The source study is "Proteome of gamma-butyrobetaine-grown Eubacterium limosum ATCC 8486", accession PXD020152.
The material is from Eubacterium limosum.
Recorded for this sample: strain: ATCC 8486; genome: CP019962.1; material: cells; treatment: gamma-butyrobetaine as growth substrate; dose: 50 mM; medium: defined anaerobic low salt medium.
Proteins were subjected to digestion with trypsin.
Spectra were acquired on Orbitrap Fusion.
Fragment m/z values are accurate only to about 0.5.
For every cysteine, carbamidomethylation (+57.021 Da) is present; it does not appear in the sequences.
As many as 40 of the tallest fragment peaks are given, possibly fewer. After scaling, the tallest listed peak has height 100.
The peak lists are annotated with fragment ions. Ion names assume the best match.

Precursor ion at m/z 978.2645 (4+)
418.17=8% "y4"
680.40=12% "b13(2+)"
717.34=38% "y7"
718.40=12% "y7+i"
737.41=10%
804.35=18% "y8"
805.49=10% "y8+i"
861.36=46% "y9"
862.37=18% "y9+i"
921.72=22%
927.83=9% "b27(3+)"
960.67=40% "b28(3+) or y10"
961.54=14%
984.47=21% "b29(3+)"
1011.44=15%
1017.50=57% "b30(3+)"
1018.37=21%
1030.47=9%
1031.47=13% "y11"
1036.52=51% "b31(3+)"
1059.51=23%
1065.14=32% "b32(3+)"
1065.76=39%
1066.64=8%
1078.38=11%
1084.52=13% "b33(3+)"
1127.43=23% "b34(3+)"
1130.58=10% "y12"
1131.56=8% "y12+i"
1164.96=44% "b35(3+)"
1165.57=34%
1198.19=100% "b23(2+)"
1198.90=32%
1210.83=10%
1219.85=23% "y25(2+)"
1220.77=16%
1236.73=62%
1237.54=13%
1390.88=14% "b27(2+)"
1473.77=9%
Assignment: VKEEEVTTSSGIVLPGSAQEKPQQGTVVAVGSGEIVDGK
Estimated confidence: 0.90
Chemical formula: C167H281N45O62 | Precursor error: +1.8 ppm | Matched intensity: 64% | Backbone bonds with an ion: 12 of 38 | From protein: Co-chaperonin GroES (groES, A0AAC9W3J5) | Protein positions: 14-52 | Protein's organism: Eubacterium limosum | Observed mass: 3909.029 Da